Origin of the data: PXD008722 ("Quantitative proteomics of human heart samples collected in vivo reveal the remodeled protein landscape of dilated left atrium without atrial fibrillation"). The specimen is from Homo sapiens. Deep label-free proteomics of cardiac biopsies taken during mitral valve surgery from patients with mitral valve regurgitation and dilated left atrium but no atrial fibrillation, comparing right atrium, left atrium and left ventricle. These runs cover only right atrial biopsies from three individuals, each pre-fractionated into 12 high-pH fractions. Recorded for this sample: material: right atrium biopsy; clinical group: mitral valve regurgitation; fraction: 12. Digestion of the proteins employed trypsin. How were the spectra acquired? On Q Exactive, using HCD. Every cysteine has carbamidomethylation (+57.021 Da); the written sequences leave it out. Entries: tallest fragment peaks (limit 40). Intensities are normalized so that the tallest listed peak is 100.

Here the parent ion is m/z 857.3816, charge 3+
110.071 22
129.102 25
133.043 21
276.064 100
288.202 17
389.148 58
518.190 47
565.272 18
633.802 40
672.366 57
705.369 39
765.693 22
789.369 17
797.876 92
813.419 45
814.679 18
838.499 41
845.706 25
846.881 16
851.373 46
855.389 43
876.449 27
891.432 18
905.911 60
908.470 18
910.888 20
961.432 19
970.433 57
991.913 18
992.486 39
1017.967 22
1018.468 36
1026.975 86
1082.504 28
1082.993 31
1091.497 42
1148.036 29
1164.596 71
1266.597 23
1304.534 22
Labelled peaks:
276.064 b2
797.876 y13(2+)
1026.975 y17(2+)
905.911 y15(2+)
389.148 b3
970.433 y16(2+)
518.190 b4
851.373 precursor-18(3+)
855.389 y14(2+)
1091.497 y18(2+)
633.802 y10(2+)
992.486 y8
705.369 y5
1018.468 y17-17(2+)
1082.993 y18-17(2+)
1148.036 y19(2+)
129.102 y1-18
1266.597 y10
1017.967 y17-18(2+)
765.693 y19(3+)
1304.534 b11
110.071 Imm-H
133.043 a1
961.432 y16-18(2+)
891.432 y7
565.272 y9(2+)
789.369 y13-17(2+)
846.881 y14-17(2+)
Peptide: CDLELETN(deam)GRDHHTADLCREK [98%]
PTMs: deamidation on N8; Error: -2.2 ppm; Share of listed intensity explained: 74%; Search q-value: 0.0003; Precursor neutral mass: 2569.123 Da